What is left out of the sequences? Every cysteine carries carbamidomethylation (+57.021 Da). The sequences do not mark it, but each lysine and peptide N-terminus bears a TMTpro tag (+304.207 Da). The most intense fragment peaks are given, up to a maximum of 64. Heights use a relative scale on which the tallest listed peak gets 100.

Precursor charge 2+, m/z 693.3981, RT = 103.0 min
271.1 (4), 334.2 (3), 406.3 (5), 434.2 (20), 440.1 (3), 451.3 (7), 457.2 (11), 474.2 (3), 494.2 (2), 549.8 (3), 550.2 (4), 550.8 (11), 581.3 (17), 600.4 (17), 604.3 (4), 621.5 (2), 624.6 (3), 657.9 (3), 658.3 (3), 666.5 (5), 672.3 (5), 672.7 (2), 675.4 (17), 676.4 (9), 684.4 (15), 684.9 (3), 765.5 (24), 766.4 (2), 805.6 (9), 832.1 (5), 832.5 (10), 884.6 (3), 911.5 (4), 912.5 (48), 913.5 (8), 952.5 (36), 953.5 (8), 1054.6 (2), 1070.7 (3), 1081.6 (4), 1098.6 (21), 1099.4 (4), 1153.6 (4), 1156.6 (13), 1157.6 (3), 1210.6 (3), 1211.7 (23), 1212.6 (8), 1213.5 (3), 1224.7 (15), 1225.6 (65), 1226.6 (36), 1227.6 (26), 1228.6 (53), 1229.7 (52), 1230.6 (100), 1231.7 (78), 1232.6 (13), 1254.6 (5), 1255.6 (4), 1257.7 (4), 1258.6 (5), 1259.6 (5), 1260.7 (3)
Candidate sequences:
1) EFIAFWLR - 98%
Formula: C63[13C]7H101N13[15N]2O14 | Theoretical neutral mass: 1384.7828 Da | Error: -0.8 ppm | Share of listed intensity explained: 34% | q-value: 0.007 | Residues the ladder does not order: I3-A4
Marked peaks: 474.2: y3 | 621.5: y4 | 805.6: y6 | 952.5: y7 | 434.2: b1 | 581.3: b2 | 765.5: b4 | 912.5: b5 | 1098.6: b6 | 1211.7: b7 | 271.1: y2-NH3 | 457.2: y3-NH3 | 604.3: y4-NH3 | 675.4: y5-NH3 | 1081.6: b6-NH3 | 406.3: a1 | 666.5: a3 | 684.4: parent-H2O++ | 766.4: b4 isotope | 913.5: b5 isotope | 953.5: y7 isotope | 1099.4: b6 isotope | 1212.6: b7 isotope

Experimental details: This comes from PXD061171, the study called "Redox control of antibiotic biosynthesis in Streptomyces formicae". In terms of species, the sample is from Streptomyces formicae. The proteins underwent trypsin digestion. Instrument: Orbitrap Eclipse; fragmentation: CID. Expect fragment mass errors of up to 0.5 m/z.